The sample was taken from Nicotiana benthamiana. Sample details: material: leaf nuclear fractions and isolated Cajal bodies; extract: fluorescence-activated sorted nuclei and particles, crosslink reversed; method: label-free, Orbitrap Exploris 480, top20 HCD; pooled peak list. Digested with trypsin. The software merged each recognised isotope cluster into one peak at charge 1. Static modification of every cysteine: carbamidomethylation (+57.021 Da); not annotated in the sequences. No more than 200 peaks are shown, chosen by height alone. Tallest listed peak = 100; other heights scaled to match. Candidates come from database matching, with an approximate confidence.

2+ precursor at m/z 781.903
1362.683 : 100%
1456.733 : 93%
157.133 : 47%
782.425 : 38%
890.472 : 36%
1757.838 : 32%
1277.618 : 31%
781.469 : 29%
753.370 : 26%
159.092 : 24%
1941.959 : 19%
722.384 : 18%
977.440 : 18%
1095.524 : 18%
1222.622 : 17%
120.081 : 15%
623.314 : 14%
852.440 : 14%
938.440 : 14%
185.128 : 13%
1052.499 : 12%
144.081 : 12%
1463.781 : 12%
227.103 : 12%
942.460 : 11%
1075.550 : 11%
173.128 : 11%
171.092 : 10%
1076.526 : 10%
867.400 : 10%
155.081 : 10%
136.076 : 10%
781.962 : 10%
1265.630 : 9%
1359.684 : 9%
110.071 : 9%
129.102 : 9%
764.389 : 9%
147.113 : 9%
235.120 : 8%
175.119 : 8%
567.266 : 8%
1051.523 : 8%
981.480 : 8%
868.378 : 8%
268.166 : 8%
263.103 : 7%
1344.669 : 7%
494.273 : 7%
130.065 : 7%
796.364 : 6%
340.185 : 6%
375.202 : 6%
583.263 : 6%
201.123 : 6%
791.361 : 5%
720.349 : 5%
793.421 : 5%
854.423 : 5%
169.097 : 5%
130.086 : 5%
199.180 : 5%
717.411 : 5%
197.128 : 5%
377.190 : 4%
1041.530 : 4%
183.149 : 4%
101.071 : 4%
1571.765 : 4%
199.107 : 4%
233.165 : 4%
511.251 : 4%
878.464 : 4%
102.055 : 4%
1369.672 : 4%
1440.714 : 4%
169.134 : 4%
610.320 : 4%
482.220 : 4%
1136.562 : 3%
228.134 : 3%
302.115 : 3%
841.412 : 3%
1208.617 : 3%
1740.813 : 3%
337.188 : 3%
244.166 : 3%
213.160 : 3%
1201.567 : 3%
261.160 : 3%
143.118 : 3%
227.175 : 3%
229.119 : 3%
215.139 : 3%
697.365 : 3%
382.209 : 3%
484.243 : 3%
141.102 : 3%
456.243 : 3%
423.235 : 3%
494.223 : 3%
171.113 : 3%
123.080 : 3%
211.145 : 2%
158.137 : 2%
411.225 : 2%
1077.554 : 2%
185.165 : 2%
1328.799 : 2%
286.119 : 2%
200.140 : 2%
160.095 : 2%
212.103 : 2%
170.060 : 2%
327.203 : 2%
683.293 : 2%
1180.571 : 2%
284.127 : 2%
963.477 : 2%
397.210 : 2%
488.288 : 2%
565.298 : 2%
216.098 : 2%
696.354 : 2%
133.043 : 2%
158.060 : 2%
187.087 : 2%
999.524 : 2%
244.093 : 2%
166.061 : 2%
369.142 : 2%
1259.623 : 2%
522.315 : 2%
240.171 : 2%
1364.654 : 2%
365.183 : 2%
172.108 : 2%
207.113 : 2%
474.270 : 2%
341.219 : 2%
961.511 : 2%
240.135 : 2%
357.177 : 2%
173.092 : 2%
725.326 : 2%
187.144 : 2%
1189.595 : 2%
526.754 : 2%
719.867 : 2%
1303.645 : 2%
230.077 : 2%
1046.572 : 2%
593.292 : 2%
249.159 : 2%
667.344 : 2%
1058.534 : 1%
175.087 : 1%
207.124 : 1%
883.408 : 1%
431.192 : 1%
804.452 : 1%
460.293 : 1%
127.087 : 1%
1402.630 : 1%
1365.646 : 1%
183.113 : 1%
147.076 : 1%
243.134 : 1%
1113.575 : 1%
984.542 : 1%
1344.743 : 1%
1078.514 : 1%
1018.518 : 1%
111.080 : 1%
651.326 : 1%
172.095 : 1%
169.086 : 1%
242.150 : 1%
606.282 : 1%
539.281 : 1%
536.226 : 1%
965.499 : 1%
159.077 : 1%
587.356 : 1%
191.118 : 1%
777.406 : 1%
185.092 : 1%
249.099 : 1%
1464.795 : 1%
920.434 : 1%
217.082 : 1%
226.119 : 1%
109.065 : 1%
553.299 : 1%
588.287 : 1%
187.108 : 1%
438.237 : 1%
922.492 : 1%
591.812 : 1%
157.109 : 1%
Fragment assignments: 175.12 [y1 +R], 482.22 [y3 +CF], 583.26 [y4 +T], 696.35 [y5 +L], 753.37 [y6 +G], 852.44 [y7 +V], 981.48 [y8 +E], 1095.52 [y9 +N], 1208.62 [y10 +L], 1265.63 [y11 +G], 1362.68 [y12 +P], 201.12 [b2 +SL], 157.11 [y1-H2O], 963.48 [y8-H2O], 1344.67 [y12-H2O], 183.11 [b2-H2O], 337.19 [b4-H2O], 565.30 [b6-NH3], 173.13 [a2], 268.17 [LPG internal], 357.18 [LNE internal], 382.21 [PGLN internal], 456.24 [LNEV internal], 511.25 [PGLNE internal], 610.32 [PGLNEV internal], 102.06 [Imm-E], 120.08 [Imm-F], 133.04 [Imm-C(cam)]
Call: SLPGLNEVGLTCFR (prob. 0.99)
PTMs: only the fixed ones; Formula: C68H111N19O21S; Theoretical neutral mass: 1561.7923 Da; Explained intensity: 22%; Bond coverage: 11 of 13; Observed mass: 1561.791 Da; Stretches of unproven order: S1-L2, C12-F13